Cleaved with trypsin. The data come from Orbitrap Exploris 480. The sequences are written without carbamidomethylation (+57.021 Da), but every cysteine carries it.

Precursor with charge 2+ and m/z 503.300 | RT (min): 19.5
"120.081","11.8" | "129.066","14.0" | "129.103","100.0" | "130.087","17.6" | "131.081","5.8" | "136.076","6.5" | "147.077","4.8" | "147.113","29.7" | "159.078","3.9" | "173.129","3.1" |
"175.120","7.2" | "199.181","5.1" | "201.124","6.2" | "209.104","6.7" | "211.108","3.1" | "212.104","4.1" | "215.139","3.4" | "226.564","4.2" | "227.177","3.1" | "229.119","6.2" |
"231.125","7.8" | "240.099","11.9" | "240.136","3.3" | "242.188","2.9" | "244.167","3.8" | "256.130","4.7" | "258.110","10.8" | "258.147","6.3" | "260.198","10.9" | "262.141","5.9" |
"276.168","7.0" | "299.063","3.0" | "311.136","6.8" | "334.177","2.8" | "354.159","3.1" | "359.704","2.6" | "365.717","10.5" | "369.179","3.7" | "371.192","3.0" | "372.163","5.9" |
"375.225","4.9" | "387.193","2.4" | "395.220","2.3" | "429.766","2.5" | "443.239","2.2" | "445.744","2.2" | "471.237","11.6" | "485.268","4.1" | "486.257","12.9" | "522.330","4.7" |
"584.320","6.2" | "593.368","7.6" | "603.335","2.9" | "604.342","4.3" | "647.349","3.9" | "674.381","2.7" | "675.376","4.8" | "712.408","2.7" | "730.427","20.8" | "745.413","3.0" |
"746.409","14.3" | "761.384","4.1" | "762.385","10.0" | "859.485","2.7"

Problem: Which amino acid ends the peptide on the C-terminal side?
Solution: The residue is lysine (K).

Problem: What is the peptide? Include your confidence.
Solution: FKHAYVIK
Confidence: 99%
Lower-ranked matches: none found

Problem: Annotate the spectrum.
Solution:
  129.103 y1-H2O
  147.113 y1
  730.427 y6
  130.087 y1-NH3
  120.081 imm. F
  471.237 HAYV internal
  260.198 y2
  365.717 y6^2
  593.368 y5
  276.168 b2
  136.076 imm. Y
  522.330 y4
  242.188 y2-H2O
  334.177 AYV internal
  859.485 b7
  429.766 y7^2
  395.220 b3-H2O

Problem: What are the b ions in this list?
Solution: b2 and b7.

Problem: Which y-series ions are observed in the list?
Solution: y1, y2, y4, y5, y6 and y7.

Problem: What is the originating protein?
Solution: Diguanylate cyclase (GGDEF) domain-containing protein (Ferpe_1667, H9UDY2), residues 97 to 104.